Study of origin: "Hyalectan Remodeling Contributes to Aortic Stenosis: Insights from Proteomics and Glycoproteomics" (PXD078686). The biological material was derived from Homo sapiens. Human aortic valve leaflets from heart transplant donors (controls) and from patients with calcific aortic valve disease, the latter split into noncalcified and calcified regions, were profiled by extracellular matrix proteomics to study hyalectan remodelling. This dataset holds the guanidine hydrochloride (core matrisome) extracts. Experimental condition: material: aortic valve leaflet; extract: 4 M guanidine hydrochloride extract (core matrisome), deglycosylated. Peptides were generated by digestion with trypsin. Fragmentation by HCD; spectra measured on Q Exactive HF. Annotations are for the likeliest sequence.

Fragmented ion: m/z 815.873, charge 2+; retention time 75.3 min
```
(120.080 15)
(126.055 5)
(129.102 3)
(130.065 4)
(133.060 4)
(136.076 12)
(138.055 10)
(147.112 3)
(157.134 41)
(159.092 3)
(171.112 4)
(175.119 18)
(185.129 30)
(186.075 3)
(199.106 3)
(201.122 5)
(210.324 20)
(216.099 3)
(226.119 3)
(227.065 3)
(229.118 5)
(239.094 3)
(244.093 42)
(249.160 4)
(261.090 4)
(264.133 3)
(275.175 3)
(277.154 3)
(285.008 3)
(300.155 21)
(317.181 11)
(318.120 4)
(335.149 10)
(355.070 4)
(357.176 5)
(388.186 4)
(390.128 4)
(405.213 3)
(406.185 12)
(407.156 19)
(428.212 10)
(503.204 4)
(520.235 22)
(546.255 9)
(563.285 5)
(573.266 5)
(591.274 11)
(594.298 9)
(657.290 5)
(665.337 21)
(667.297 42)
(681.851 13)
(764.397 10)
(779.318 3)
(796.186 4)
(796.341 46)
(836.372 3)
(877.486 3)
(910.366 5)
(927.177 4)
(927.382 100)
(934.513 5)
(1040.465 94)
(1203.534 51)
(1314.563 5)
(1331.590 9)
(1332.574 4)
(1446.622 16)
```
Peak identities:
* 175.12 = y1
* 335.15 = y2
* 406.19 = y3
* 520.24 = y4
* 667.30 = y5
* 796.34 = y6
* 927.38 = y7
* 1040.47 = y8
* 1203.53 = y9
* 1331.59 = y10
* 1446.62 = y11
* 185.13 = b2
* 300.16 = b3
* 428.21 = b4
* 591.27 = b5
* 318.12 = y2-NH3
* 503.20 = y4-NH3
* 779.32 = y6-NH3
* 910.37 = y7-NH3
* 1314.56 = y10-NH3
* 657.29 = y10-H2O²⁺
* 573.27 = b5-H2O
* 157.13 = a2
* 563.29 = a5
* 201.12 = internal-LD-CO
* 216.10 = internal-DQ-CO
* 229.12 = internal-LD
* 244.09 = internal-DQ
* 249.16 = internal-YL-CO
* 261.09 = internal-ME
* 277.15 = internal-YL
* 357.18 = internal-LDQ
* 405.21 = internal-QYL
* 407.16 = internal-DQY
* 120.08 = immonium F
* 136.08 = immonium Y
Putative IDs: {"ALDQYLMEFNAC(cam)R": "very high"}
Modifications: carbamidomethylation on C12
Chemical formula: C70H107N19O22S2
Explained intensity: 78%
Bond coverage: 11 of 12
Organism: Homo sapiens